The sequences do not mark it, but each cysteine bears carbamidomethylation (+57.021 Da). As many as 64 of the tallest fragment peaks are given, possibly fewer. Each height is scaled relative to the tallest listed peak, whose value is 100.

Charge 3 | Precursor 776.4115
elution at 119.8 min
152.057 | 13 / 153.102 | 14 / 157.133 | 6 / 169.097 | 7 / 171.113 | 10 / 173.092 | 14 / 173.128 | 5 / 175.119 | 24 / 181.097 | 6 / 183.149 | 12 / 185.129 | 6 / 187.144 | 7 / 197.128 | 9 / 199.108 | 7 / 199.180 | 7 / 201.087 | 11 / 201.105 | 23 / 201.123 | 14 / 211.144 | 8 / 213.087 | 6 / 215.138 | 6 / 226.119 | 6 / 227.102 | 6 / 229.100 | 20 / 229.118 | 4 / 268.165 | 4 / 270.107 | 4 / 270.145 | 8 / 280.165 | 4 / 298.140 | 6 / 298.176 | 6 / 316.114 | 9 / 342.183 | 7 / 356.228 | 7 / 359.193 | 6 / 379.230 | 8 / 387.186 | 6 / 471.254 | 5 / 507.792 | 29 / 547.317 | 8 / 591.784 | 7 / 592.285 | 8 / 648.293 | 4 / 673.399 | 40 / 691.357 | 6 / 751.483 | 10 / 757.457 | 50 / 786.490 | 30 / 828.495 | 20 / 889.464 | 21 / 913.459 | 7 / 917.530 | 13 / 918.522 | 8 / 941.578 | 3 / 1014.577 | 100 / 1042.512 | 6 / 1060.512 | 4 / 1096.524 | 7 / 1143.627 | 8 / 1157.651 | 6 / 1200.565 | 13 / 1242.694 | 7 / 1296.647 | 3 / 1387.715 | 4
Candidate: AEDVKAALDETGLPMLGLNTIR
Match confidence: 0.90
PTMs: none; Molecular formula: C100H171N27O34S; Monoisotopic mass: 2326.2202 Da; Explained intensity: 59%; Cleavages seen: 10 of 21; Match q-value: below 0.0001; Protein match: Hydroxypyruvate isomerase, putative (SPO2563, Q5LQC9); Location: 42-63; Species: Ruegeria pomeroyi; Precursor neutral mass: 2326.213 Da
Ion assignments: y1 = 175.119, y6 = 673.399, y7 = 786.490, y8 = 917.530, y9 = 1014.577, y9 2+ = 507.792, b2 = 201.087, b3 = 316.114, b9 = 913.459, b10 = 1042.512, b12 = 1200.565, b12-H2O 2+ = 591.784, a2 = 173.092, internal-AL-CO = 157.133, internal-GL = 171.113, internal-LP-CO = 183.149, internal-AL = 185.129, internal-TI-CO = 187.144, internal-TI-H2O = 197.128, internal-PM-CO = 201.105, internal-LD-CO = 201.123, internal-LP = 211.144, internal-TI = 215.138, internal-PM = 229.100, internal-LD = 229.118, internal-GLP = 268.165, internal-LPM = 342.183, b12-H2O 2+ 13C = 592.285

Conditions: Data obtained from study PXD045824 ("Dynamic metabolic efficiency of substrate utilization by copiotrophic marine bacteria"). Species in the dataset: Alteromonas macleodii and Ruegeria pomeroyi DSS-3. Experimental condition: strain: DSS-3; material: cells; medium: glucose + acetate. The protein sample was treated with trypsin for digestion. What were the spectra measured on? Orbitrap Fusion.